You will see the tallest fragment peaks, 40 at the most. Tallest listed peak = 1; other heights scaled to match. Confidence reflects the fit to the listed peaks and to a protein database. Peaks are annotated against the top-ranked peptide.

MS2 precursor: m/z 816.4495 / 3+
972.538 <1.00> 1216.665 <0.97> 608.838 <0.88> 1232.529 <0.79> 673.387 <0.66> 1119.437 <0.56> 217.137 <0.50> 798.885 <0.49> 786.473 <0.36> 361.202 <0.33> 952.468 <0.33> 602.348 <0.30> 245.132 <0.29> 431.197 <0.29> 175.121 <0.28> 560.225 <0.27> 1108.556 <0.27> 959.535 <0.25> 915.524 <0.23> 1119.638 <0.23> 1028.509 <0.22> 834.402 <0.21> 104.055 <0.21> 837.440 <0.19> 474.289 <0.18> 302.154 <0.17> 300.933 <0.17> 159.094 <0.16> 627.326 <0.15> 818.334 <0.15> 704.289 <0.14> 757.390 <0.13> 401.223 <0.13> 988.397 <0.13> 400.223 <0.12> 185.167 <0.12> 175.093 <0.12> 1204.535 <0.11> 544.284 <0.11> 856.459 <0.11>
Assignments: 837.440 is y8, 952.468 is y9 +D, 1108.556 is y11 +GV, 959.535 is b9, 185.167 is a2, 104.055 is Imm-M
Peptide candidates:
#1 VIGYAIENVPGLLGVDGGFMANIK (60%)
#2 something else (40%)

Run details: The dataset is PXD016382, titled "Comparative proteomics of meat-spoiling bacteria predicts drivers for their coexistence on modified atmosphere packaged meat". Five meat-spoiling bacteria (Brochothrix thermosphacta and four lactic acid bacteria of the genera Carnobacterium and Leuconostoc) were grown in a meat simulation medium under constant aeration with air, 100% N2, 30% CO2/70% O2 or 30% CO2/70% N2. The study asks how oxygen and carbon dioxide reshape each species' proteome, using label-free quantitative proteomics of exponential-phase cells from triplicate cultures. Recorded for this sample: material: bacterial cells; medium: meat simulation medium; time: exponential growth phase. Digested with trypsin. These are HCD spectra acquired on Q Exactive HF-X.